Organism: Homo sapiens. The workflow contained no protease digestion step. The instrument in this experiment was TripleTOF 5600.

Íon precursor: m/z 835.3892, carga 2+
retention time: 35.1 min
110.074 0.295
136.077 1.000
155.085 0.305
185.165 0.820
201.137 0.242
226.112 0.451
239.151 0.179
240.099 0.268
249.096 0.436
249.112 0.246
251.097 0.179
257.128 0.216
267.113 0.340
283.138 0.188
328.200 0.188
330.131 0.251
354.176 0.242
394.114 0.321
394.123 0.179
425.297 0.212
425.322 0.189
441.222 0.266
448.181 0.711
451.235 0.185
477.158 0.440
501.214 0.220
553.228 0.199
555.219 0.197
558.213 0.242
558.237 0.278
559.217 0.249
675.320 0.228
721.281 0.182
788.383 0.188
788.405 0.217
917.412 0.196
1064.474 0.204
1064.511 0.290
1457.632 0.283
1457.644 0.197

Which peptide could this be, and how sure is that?
LVDDYFELVQHEY
Estimated confidence: 0.99

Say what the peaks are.
y3 = 448.181, y5 = 675.320, y6 = 788.383, y7 = 917.412, y8 = 1064.511, y11 = 1457.632, y4-18 = 558.237, y4-17 = 559.217, a2 = 185.165, internal VDD = 330.131, internal DDY = 394.123, immonium H = 110.074, immonium Y = 136.077